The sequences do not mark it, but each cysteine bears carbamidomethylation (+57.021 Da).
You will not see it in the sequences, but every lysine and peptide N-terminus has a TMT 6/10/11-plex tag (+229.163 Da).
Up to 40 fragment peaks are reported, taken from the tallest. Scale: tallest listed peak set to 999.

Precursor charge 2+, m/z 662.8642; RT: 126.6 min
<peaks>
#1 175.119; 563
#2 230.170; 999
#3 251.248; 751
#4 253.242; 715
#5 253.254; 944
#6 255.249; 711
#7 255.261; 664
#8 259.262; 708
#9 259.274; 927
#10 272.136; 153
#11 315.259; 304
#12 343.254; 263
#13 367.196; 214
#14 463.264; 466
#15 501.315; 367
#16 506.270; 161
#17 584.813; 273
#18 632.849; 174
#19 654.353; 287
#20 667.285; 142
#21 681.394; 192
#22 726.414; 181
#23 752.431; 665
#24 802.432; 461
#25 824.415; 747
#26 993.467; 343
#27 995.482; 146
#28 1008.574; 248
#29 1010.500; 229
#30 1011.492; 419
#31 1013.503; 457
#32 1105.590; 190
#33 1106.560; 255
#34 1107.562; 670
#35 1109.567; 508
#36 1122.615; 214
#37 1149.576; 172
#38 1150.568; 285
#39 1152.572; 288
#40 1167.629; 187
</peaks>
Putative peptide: LVNMDVLNR + a sodium ion in place of a proton (+21.982 Da) (site open)
Reliability: 40%
Competing matches: none in contention
Measured neutral mass: 1323.714 Da
Fragment matches: 175.119 is y1 | 230.170 is intact tag | 272.136 is y2-NH3 | 315.259 is a1 | 343.254 is b1 | 501.315 is y4 | 654.353 is precursor-NH3++ | 824.415 is b5

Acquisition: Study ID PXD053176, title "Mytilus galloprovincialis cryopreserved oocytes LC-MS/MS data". The biological source of the sample is Mytilus galloprovincialis. Sample details: material: oocytes; multiplexed conditions: seawater control, DMSO 1.5 M, ethylene glycol 1.5 M, each cryoprotectant with flash freezing or monitored slow freezing; fraction: 6. The digesting enzyme was trypsin. Measured on LTQ Orbitrap Elite.